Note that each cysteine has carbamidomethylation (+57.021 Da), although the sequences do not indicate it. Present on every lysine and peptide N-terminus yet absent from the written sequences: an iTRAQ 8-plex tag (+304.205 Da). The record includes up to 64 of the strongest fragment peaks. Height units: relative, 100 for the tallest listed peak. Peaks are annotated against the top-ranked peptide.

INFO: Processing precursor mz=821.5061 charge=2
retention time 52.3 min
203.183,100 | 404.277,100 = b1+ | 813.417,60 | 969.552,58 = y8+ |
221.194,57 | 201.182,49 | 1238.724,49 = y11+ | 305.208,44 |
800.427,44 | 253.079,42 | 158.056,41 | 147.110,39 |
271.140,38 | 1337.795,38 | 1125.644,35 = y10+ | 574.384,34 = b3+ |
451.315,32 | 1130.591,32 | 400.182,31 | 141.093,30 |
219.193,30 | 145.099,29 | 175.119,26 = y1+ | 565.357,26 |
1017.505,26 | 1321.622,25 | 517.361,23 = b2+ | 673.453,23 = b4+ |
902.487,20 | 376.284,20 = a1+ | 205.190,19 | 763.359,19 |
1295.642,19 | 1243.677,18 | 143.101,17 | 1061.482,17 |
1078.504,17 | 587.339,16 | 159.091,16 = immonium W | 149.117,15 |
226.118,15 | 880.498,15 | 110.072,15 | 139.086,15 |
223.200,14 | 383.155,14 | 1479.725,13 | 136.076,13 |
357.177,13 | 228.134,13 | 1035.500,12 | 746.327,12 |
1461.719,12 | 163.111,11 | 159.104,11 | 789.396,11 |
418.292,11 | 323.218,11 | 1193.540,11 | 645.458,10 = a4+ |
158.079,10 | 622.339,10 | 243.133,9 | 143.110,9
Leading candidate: VIGVPTPTVIWR (confidence 90%)
Modified residues: only the fixed ones
Chemical formula: C71[13C]7H128N19[15N]O18
Monoisotopic mass: 1640.9921 Da
Error: +3.4 ppm
Intensity explained: 24%
Bond coverage: 5 of 11
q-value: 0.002
Organism: Penaeus vannamei
Observed mass: 1640.998 Da
Residues whose order the peaks leave open: P5-W11

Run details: Organism of origin: Penaeus vannamei. Conditions of this sample: material: hepatopancreas; treatment: white spot syndrome virus infection; time: 12 h post infection. Enzyme: trypsin. Data acquired on Q Exactive HF.